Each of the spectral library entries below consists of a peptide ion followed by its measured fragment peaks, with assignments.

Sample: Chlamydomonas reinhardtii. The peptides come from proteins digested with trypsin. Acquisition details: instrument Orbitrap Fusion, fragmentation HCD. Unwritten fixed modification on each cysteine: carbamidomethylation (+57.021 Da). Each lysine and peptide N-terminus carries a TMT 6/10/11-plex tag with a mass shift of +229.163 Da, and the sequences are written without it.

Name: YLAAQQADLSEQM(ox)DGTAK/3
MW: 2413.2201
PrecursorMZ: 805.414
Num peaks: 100
101.071 128 imm(Q)
169.096 49
173.149 46
173.471 203
175.118 55
195.076 52
200.102 110 internal AQ
201.123 51 internal LS
217.083 51 internal SE
230.170 331 cleaved tag
240.098 87
240.133 50
259.074 48
297.121 51
298.140 51
311.135 53
315.131 150 internal QAD
324.701 97
333.212 81
345.139 62 internal SEQ
374.103 52
376.276 602 y1
386.260 67
388.730 182
393.235 144 b1
397.243 61
447.314 618 y2
452.762 136
457.333 71
477.789 45
488.279 135
489.251 108 y7-H2O^2+
490.317 57
498.247 46
505.329 50
506.320 264 b2
533.330 92
538.281 45
545.791 90
548.363 217 y3
577.355 852 b3
587.374 103 y4-H2O
605.384 648 y4
628.357 46
636.846 50
648.393 880 b4
658.409 234
665.422 84
687.358 84
702.398 109 y5-H2O
720.410 698 y5
731.453 53
742.418 48
748.462 76 a5
759.384 45
774.430 49
776.452 912 b5
782.941 70
795.922 69
796.434 179
799.408 47 prec-H2O^3+
803.443 304 y6-CH4SO
832.906 46
849.427 65
867.443 352 y6
876.517 86 a6
897.542 173
898.539 177
904.512 379 b6
914.475 155
931.506 225 y7-CH4SO
960.495 45
975.548 275 b7
977.507 95
978.470 125 y7-NH3
979.496 66
980.520 89
995.512 170 y7
1058.560 54
1060.544 128 y8-CH4SO
1073.556 66 b8-NH3
1074.553 72 b8-NH3 M+1
1075.547 131
1076.549 156
1090.574 999 b8
1124.547 80 y8
1130.566 56
1147.580 220 y9-CH4SO
1193.579 66 y9-H2O
1203.658 294 b9
1211.589 142 y9
1272.669 67
1290.692 146 b10
1419.728 74 b11
1420.749 88
1451.710 59
1452.730 107
1453.730 116
1455.697 76
1930.803 73
Reliability: 99%

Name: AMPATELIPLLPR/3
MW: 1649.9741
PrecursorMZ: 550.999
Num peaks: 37
102.055 35 imm(E)
175.119 13 y1
183.149 34 internal IP-CO
211.144 48 internal IP
213.087 15 internal TE-H2O
231.098 15 internal TE
252.135 20
255.145 61 y2-NH3
272.172 44 y2
298.200 133 y5^2+
301.207 17 b1
324.228 21 internal LIP
342.191 72
351.197 21
368.229 16 y3-NH3
385.256 58 y3
392.716 15
406.713 111
415.718 10
432.248 141 b2
498.341 69 y4
578.368 19 y5-NH3
595.394 999 y5
600.339 113 b4
657.363 10
683.377 116 b5-H2O
701.387 83 b5
708.479 97 y6
802.435 34 a6
812.419 27 b6-H2O
821.564 49 y7
829.430 20
830.430 527 b6
915.521 24 a7
943.514 239 b7
950.605 16 y8
1056.599 33 b8
Reliability: 99%